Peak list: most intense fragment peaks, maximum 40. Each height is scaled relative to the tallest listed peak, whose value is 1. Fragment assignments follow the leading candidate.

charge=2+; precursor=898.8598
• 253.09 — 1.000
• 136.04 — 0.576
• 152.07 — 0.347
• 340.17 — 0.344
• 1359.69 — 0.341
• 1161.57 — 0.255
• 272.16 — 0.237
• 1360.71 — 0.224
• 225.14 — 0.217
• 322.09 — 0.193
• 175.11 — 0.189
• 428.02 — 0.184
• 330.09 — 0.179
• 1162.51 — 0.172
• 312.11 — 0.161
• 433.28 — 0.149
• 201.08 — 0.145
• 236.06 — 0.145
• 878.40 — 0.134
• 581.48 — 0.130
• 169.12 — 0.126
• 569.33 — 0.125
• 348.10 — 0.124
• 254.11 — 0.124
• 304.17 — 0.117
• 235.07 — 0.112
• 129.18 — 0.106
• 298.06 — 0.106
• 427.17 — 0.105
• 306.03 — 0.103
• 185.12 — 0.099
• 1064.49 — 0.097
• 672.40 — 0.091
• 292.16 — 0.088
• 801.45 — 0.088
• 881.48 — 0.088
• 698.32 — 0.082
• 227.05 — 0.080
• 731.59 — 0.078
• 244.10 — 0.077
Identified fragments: {"175.11": "y1", "304.17": "y2", "433.28": "y3", "1162.51": "y9", "253.09": "b2", "340.17": "b3", "878.40": "y7-98", "1161.57": "y10-98", "581.48": "y10-98^2", "1359.69": "y12-98", "235.07": "b2-18", "236.06": "b2-17", "322.09": "b3-18", "225.14": "a2", "312.11": "a3", "698.32": "b13-98^2 or y5-17", "1064.49": "y9-98 or b10-18"}
Peptide call: DHSPTPSVFNS[Phospho]DEER
ID confidence: good, 95%
Not ruled out: -
Calculated monoisotopic mass: 1795.7050 Da
Precursor mass error: +0.0 ppm
Matched intensity: 52%
Bonds covered: 6 of 14
Protein: Pre-mRNA 3'-end-processing factor FIP1 (Fip1l1, Q9D824)
Residues: 477-491
Taxon: Mus musculus
Neutral mass: 1795.705 Da

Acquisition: Taxon: Mus musculus. Which instrument? Orbitrap Fusion Lumos. MS2 resolution: low (0.5 m/z tolerance).